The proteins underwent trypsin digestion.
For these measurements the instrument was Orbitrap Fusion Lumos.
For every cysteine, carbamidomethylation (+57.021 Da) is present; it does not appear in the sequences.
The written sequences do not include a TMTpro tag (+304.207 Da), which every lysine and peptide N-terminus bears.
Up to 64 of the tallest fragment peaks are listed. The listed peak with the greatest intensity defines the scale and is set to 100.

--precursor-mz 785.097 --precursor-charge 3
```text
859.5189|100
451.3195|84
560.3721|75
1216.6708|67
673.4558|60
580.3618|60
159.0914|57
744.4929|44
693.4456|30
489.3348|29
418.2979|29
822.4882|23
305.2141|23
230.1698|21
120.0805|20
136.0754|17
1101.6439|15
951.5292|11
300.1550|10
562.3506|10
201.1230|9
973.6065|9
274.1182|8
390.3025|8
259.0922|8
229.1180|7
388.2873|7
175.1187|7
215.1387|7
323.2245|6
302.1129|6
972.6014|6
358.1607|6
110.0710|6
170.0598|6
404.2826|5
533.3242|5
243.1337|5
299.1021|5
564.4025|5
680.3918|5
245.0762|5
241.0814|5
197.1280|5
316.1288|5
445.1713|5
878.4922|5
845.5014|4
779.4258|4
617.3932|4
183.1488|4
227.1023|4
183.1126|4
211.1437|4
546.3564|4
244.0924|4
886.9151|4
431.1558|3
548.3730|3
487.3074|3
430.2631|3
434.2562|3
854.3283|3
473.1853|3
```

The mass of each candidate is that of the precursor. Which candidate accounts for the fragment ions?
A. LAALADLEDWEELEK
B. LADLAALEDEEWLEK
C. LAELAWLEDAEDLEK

Result: A, LAALADLEDWEELEK. Matched b and y ions: 14 for A, 9 for B and 6 for C.

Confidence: secure
Peak labels: 159.0914 = W immonium, 201.1230 = int DL-CO, 215.1387 = int LE-CO, 229.1180 = int DL, 241.0814 = int EE-H2O, 243.1337 = int LE, 245.0762 = int ED, 259.0922 = int EE, 274.1182 = int DW-CO, 300.1550 = int LAD, 302.1129 = int DW, 305.2141 = intact tag, 316.1288 = int WE, 358.1607 = int DLE, 390.3025 = a1, 418.2979 = b1, 431.1558 = int EDW, 445.1713 = int WEE, 451.3195 = y1, 473.1853 = int DLED, 489.3348 = b2, 560.3721 = b3, 562.3506 = y2-H2O, 580.3618 = y2, 673.4558 = b4, 693.4456 = y3, 744.4929 = b5, 779.4258 = precursor-NH3^3, 822.4882 = y4, 859.5189 = b6, 951.5292 = y5, 972.6014 = b7, 1101.6439 = b8, 1216.6708 = b9